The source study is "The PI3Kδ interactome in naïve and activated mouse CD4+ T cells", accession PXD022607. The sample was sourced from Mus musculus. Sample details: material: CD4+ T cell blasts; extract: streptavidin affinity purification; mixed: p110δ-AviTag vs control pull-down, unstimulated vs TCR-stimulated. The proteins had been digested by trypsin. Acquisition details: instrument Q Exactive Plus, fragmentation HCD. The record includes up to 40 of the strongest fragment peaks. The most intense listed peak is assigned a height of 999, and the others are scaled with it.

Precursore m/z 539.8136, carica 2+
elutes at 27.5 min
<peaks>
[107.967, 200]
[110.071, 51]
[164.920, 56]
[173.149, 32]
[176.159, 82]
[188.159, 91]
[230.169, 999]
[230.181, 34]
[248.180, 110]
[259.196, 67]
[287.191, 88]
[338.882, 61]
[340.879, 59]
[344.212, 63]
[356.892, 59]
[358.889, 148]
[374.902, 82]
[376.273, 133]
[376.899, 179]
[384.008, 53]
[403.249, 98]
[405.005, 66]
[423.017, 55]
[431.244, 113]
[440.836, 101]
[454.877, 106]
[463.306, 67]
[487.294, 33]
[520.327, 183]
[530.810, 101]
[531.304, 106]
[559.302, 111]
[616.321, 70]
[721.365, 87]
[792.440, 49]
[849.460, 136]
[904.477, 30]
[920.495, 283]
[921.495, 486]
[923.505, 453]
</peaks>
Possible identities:
- [TMT6plex]-GGSQGSK[TMT6plex], high
Modified residues: a TMT 6/10/11-plex tag on the N-terminus and a TMT 6/10/11-plex tag on K7 | Chemical formula: C39[13C]8H81N11[15N]2O15 | Intensity explained: 42% | Cleavages seen: 6 of 6 | Residues whose order the peaks leave open: none
Marked peaks:
<peaks>
[107.967, 200] (?)
[110.071, 51] (?)
[164.920, 56] (?)
[173.149, 32] (?)
[176.159, 82] (?)
[188.159, 91] (?)
[230.169, 999] (tag ion)
[230.181, 34] (?)
[248.180, 110] (?)
[259.196, 67] (a(1))
[287.191, 88] (b(1))
[338.882, 61] (?)
[340.879, 59] (?)
[344.212, 63] (b(2))
[356.892, 59] (?)
[358.889, 148] (?)
[374.902, 82] (?)
[376.273, 133] (y(1))
[376.899, 179] (?)
[384.008, 53] (?)
[403.249, 98] (a(3))
[405.005, 66] (?)
[423.017, 55] (?)
[431.244, 113] (b(3))
[440.836, 101] (?)
[454.877, 106] (?)
[463.306, 67] (y(2))
[487.294, 33] (?)
[520.327, 183] (y(3))
[530.810, 101] (precursor-H2O++)
[531.304, 106] (precursor-NH3++)
[559.302, 111] (b(4))
[616.321, 70] (b(5))
[721.365, 87] (?)
[792.440, 49] (y(6))
[849.460, 136] (?)
[904.477, 30] (?)
[920.495, 283] (?)
[921.495, 486] (?)
[923.505, 453] (?)
</peaks>